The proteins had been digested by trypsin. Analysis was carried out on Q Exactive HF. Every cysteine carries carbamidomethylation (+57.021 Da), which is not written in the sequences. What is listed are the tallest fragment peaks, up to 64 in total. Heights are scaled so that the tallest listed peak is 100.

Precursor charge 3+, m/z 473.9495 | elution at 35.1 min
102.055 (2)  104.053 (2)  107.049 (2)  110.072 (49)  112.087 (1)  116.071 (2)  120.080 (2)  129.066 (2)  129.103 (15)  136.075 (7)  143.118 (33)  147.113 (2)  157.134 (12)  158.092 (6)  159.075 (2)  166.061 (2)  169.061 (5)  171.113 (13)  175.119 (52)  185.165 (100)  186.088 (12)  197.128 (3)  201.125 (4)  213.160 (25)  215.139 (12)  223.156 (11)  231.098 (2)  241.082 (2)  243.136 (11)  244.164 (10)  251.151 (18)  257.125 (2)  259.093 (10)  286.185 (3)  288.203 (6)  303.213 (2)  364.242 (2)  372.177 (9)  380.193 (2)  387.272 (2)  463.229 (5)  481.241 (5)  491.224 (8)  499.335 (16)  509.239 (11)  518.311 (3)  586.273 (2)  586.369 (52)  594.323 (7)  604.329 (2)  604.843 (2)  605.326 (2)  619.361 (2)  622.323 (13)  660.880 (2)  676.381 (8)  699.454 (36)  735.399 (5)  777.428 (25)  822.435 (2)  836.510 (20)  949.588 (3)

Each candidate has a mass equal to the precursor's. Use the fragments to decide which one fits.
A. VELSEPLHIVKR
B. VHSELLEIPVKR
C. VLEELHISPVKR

Which one? C, VLEELHISPVKR. Count of matched b and y ions: 3 for A, 4 for B and 9 for C.

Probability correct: 99%
Explained peaks: 102.055 -> imm E, 110.072 -> imm H, 112.087 -> imm R-17, 158.092 -> y1-17, 175.119 -> y1, 185.165 -> a2, 197.128 -> int(PV), 201.125 -> int(IS), 213.160 -> b2, 215.139 -> int(LE-28), 223.156 -> int(LH-28), 231.098 -> int(EE-28), 241.082 -> int(EE-18), 243.136 -> int(LE), 251.151 -> int(LH), 259.093 -> int(EE), 286.185 -> y2-17, 303.213 -> y2, 372.177 -> int(LEE), 380.193 -> int(ELH), 499.335 -> y4, 509.239 -> int(EELH), 586.369 -> y5, 660.880 -> y11(2+), 699.454 -> y6, 836.510 -> y7, 949.588 -> y8